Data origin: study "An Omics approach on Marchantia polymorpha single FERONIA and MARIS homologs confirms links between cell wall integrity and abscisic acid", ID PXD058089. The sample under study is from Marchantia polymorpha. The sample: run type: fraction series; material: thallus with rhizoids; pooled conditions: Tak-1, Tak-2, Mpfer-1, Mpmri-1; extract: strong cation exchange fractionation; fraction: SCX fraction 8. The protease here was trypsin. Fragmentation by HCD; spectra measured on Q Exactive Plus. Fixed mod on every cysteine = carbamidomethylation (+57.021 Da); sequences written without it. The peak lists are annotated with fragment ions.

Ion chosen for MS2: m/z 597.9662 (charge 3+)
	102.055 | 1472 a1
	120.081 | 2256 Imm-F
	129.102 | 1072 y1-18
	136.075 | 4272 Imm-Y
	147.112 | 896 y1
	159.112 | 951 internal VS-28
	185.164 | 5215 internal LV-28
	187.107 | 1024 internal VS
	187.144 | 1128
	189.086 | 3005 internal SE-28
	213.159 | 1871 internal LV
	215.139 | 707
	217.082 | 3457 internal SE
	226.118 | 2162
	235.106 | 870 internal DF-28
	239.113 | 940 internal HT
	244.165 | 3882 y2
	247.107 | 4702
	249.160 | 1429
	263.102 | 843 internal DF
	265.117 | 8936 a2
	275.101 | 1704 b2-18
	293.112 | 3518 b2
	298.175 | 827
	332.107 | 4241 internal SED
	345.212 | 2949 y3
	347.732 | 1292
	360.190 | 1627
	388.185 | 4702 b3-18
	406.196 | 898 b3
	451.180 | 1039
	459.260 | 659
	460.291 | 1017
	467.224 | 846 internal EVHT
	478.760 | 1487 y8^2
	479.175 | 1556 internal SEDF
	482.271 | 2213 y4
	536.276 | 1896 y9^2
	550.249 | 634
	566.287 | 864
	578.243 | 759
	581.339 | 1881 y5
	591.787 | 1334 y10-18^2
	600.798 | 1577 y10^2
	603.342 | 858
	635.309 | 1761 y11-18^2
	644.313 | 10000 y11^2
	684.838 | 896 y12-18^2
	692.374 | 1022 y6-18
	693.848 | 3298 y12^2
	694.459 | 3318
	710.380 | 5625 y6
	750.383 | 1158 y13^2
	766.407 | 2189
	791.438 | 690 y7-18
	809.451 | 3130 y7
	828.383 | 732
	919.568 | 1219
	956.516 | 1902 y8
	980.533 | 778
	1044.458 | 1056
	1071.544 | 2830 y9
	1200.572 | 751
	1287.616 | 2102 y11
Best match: EYLVSEDFVEVHTPK (99%)
Molecular formula: C82H122N18O27; Matched intensity: 78%; Cleavages seen: 13 of 14; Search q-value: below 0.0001; Measured neutral mass: 1790.877 Da; Stretches of unproven order: E1-Y2